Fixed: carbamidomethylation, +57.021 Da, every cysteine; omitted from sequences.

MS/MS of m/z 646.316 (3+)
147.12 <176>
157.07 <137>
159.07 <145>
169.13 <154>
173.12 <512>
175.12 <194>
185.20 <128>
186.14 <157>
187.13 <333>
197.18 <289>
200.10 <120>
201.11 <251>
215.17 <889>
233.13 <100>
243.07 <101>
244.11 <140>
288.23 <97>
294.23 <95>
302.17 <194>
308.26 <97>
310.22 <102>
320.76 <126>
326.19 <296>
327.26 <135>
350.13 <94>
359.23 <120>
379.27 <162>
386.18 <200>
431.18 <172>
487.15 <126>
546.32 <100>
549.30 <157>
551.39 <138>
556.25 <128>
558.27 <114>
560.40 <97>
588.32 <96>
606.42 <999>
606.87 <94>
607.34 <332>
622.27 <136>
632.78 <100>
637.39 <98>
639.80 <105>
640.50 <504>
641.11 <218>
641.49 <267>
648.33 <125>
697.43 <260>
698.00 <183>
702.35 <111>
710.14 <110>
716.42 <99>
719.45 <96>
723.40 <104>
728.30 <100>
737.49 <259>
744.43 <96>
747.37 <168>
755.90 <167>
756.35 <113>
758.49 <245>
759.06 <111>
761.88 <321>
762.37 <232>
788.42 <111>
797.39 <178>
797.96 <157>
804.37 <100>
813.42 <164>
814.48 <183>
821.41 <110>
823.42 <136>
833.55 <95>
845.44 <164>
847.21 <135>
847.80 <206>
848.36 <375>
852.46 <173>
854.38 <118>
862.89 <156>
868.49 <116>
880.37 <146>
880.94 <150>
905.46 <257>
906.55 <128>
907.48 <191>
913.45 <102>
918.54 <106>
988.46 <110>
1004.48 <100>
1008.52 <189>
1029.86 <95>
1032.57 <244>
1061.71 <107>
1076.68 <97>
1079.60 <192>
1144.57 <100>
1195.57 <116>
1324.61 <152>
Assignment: EITAEINEGKWDEKFQ
Match probability: 99%
Modified residues: none; Formula: C86H129N21O30; Protein's organism: Nitrosopumilus maritimus; Observed mass: 1935.926 Da; Order not fixed by the main ion series: E1-I2, N7-K10, W11-D12
Labelled peaks:
y1	147.12
imm. W	159.07
a2	215.17
b2	243.07
y2	294.23
b3-H2O	326.19
y4	551.39
parent-H2O(3+)	640.50
y10(2+)	641.11
y5-H2O	648.33
y11(2+)	697.43
b13(2+)	758.49
y12(2+)	761.88
y13(2+)	797.39
y14(2+)	848.36
y6	852.46

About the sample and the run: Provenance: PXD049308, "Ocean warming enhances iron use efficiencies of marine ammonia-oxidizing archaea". The sample is from Nitrosopumilus maritimus SCM1. Sample details: strain: SCM1; material: whole cells; medium: trace metal clean medium with 1 mM ammonia. Protein cleavage by trypsin. The instrument in this experiment was Orbitrap Fusion. Expect fragment mass errors of up to 0.5 m/z.